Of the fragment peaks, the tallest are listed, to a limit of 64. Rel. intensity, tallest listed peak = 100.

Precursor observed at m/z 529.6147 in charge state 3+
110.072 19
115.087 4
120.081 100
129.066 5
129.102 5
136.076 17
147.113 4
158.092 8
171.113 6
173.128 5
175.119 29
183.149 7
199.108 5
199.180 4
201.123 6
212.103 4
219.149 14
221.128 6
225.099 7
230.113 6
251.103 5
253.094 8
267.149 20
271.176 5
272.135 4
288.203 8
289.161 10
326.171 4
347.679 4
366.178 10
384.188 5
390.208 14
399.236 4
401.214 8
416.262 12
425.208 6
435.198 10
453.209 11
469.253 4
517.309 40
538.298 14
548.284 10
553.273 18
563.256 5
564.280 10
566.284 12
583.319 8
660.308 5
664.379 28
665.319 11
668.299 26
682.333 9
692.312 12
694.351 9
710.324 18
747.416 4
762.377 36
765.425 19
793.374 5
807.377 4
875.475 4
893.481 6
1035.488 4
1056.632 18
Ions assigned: 110.072 H immonium; 120.081 F immonium; 158.092 y1-NH3; 175.119 y1; 201.123 a2; 212.103 internal-QT-H2O; 225.099 internal-HS; 230.113 internal-QT; 253.094 internal-DH; 271.176 y2-NH3; 288.203 y2; 347.679 b6(2+); 366.178 b3; 399.236 y3-NH3; 416.262 y3; 435.198 b4-H2O; 453.209 b4; 517.309 y4; 548.284 b5-H2O; 664.379 y5; 694.351 b6; 747.416 y6-H2O; 765.425 y6; 875.475 y7-H2O; 893.481 y7
Proposed peptide: LDHSLQQTFTQIR - 99%
PTMs: none
Formula: C69H111N21O22
Backbone bonds with an ion: 9 of 12
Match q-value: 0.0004

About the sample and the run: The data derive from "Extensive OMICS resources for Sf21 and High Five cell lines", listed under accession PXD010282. The study covers Spodoptera frugiperda and Trichoplusia ni. Sample details: strain: Sf21; material: cells; extract: tryptic peptides, high pH reversed-phase prefractionated; method: MaxQuant Andromeda peak list, HCD FTMS. Enzyme used for proteolysis: trypsin. Multiply charged fragments may be listed at their singly charged m/z, since the data were charge-deconvoluted.